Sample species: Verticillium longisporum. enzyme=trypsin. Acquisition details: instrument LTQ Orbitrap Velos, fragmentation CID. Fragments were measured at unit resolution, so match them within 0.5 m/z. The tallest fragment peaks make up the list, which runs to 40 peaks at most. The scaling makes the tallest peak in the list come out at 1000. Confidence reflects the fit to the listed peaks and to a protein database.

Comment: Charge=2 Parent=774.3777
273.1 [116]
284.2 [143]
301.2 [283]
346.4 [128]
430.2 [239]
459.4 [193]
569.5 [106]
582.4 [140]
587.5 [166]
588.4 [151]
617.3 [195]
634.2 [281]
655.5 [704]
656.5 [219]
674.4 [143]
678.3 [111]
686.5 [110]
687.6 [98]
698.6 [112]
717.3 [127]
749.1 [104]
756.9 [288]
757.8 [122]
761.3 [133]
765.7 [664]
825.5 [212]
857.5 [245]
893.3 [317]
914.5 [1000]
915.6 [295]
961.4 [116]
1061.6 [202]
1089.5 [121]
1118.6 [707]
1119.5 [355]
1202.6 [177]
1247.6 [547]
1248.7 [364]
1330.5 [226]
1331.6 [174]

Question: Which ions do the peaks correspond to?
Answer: 459.4 y4+, 655.5 y6+, 857.5 y8+, 914.5 y9+, 1061.6 y10+, 1118.6 y11+, 1247.6 y12+, 717.3 y13++, 301.2 b2+, 430.2 b3+, 634.2 b5+, 893.3 b8+, 1089.5 b10+, 1202.6 b11+, 1330.5 b12+, 284.2 b2-NH3+, 617.3 b5-NH3+, 674.4 b6-NH3+, 761.3 b7-NH3+, 273.1 a2+, 765.7 precursor-H2O++, 656.5 y6+ isotope, 915.6 y9+ isotope, 1119.5 y11+ isotope, 1248.7 y12+ isotope, 1331.6 b12+ isotope

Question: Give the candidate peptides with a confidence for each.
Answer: NWEGFGSDPVLQAK [99%]